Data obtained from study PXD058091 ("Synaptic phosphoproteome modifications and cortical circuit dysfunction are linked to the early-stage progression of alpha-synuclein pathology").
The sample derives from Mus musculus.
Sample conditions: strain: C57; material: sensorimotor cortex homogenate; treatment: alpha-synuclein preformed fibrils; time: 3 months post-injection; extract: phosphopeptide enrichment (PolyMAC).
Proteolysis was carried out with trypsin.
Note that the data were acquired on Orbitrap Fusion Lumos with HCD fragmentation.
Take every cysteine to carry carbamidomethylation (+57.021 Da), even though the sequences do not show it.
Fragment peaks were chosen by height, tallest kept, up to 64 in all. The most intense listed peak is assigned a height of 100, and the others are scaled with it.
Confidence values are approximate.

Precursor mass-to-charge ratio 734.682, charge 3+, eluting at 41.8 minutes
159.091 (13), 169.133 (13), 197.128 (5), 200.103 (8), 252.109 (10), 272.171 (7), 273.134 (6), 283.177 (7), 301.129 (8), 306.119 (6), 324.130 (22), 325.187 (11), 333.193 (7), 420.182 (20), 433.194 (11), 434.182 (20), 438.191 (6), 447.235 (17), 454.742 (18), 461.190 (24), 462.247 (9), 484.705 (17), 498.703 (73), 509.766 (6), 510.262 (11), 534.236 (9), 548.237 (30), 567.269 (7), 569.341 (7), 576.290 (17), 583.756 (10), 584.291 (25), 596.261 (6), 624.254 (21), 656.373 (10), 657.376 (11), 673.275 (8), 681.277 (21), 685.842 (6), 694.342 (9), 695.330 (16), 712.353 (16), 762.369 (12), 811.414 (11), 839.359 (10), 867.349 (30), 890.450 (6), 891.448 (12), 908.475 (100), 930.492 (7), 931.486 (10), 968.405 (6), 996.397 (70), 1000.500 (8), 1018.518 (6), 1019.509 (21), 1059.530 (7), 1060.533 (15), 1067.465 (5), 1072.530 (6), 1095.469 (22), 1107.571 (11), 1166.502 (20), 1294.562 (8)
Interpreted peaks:
  333.193 y2 +WK
  447.235 y3 +N
  584.291 y4 +H
  712.353 y5 +Q
  811.414 y6 +V
  908.475 y7 +P
  454.742 y7++
  1107.571 y9 +AQ
  324.130 b3 +DAH
  461.190 b4 +H
  624.254 b5 +Y
  681.277 b6 +G
  867.349 b7 +W
  434.182 b7++
  996.397 b8 +E
  498.703 b8++
  1095.469 b9 +V
  548.237 b9++
  1166.502 b10 +A
  583.756 b10++
  1294.562 b11 +Q
  567.269 y4-NH3
  695.330 y5-NH3
  891.448 y7-NH3
  1019.509 y8-NH3
  510.262 y8-NH3++
  306.119 b3-H2O
  433.194 a4
  596.261 a5
  839.359 a7
  968.405 a8
  1067.465 a9
  169.133 internal PV-CO
  197.128 internal PV
  200.103 internal AQ
  252.109 internal HN
  273.134 internal HY-CO
  301.129 internal HY
  325.187 internal QPV
  438.191 internal HHY
  462.247 internal PVQH
  576.290 internal PVQHN
  762.369 internal PVQHNW
  159.091 immonium W
Likeliest peptide: DAHHYGWEVAQPVQHNWK
Estimated confidence: very high
Next best: none close
Intensity explained: 82%
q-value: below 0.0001
Protein's organism: Mus musculus
Observed mass: 2201.024 Da